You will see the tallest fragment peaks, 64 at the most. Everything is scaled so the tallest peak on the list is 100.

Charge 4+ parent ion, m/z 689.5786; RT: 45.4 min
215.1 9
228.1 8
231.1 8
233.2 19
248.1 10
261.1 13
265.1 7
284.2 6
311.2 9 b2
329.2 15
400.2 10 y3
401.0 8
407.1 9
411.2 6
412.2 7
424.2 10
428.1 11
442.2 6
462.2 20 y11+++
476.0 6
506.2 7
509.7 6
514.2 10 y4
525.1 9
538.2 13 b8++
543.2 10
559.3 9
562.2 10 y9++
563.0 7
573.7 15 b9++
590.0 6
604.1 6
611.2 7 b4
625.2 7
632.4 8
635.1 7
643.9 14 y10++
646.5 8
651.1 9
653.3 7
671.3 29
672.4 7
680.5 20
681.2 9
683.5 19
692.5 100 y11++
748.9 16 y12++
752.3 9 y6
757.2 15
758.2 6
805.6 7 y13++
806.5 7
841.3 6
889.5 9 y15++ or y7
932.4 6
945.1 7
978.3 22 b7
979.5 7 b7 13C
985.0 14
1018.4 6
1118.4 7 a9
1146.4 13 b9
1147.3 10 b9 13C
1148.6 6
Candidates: {"M(+15.99)YHYFYGPALIPYFSHTHNPQR": "very strong"}
Monoisotopic mass: 2754.2802 Da
Mass error: +1.9 ppm
Share of listed intensity explained: 42%
Cleavages seen: 12 of 21
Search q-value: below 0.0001
Protein's organism: Bacillus subtilis
Measured neutral mass: 2754.285 Da

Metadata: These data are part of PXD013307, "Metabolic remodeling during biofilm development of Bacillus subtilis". Derived from Bacillus subtilis subsp. subtilis NCIB 3610 = ATCC 6051 = DSM 10. Sample conditions: strain: NCIB 3610; material: pellicle biofilm cells; time: 28 h. Protease: trypsin. Fragment ions were generated by HCD. Low-resolution MS/MS; allow 0.5 m/z on fragment masses.